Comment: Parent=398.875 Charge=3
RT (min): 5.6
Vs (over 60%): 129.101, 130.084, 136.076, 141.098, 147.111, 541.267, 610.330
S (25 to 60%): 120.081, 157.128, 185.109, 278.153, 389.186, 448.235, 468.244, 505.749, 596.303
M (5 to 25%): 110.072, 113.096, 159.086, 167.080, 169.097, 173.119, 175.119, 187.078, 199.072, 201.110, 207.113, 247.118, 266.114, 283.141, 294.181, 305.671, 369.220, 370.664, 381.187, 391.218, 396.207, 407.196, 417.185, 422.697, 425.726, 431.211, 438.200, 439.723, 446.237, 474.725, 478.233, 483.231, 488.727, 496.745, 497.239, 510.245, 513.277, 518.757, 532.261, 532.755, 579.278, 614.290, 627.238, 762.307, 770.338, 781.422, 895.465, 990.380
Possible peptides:
1. IADNK[Carbamidomethyl]QSSFK - 90%
Modified residues: carbamidomethylation on K5
Calculated mass: 1193.6041 Da
Explained intensity: 48%
Bond coverage: 8 of 9
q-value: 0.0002
Protein match: Inter-alpha-trypsin inhibitor heavy chain H1 (ITIH1, P19827)
Neutral mass: 1193.603 Da
Residues whose order the peaks leave open: none
Assigned peaks:
mz,ion
147.111,y1+
294.181,y2+
468.244,y4+
596.303,y5+
781.422,y6+
391.218,y6++
895.465,y7+
448.235,y7++
505.749,y8++
541.267,y9++
129.101,y1-H2O+
130.084,y1-NH3+
579.278,y5-NH3+
439.723,y7-NH3++
496.745,y8-H2O++
497.239,y8-NH3++
532.261,y9-H2O++
532.755,y9-NH3++
120.081,immonium F

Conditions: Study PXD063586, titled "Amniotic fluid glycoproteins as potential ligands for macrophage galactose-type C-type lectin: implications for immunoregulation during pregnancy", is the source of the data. Taxonomy: Homo sapiens. Sample conditions: material: amniotic fluid. The protein sample was treated with trypsin for digestion. Acquired on Orbitrap Exploris 480.